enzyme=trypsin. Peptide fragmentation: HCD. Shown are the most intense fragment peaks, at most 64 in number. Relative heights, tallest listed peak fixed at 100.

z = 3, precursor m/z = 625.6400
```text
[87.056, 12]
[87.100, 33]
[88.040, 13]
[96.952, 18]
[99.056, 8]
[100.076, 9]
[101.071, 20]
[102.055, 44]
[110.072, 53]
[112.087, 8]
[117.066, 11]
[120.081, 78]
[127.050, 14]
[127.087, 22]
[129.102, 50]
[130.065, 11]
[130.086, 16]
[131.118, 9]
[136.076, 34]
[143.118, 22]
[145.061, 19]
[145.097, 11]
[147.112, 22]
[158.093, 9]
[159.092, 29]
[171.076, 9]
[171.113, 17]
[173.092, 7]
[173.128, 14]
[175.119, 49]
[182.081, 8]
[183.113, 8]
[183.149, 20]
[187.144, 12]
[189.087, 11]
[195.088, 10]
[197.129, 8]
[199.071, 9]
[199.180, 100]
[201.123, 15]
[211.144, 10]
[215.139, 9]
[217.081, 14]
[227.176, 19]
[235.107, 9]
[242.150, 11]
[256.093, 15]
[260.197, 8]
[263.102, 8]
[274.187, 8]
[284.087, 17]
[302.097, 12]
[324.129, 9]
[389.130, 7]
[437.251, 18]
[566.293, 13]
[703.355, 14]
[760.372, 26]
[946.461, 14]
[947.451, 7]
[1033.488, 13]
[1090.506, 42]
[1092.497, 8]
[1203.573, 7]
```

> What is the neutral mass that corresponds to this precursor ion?
1873.898 Da [(m/z − 1.00728) × 3].

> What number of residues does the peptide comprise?
Residue count: 17.

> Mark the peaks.
- y1 +R, 175.119
- y2 +V, 274.187
- y3 +Y, 437.251
- y4 +E, 566.293
- y5 +H, 703.355
- y6 +G, 760.372
- y7 +W, 946.461
- y8 +S, 1033.488
- y9 +G, 1090.506
- y10 +I, 1203.573
- b2 +LL, 227.176
- y1-17, 158.093
- a2, 199.180
- int(EGD-18), 284.087
- int(EGD), 302.097
- int(GHE), 324.129
- int(SEGD), 389.130
- Imm-D, 88.040
- Imm-E, 102.055
- Imm-H, 110.072
- Imm-R-17, 112.087
- Imm-Y, 136.076
- Imm-W, 159.092

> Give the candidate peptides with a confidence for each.
LLGSEGDIGSWGHEYVR 99%

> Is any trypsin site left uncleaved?
Zero.

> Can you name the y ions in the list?
y1, y2, y3, y4, y5, y6, y7, y8, y9 and y10.

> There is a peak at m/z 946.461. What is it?
You are looking at y7 at m/z 946.461, which corresponds to the last 7 residues (WGHEYVR), charge 1+.

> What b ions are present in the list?
b2.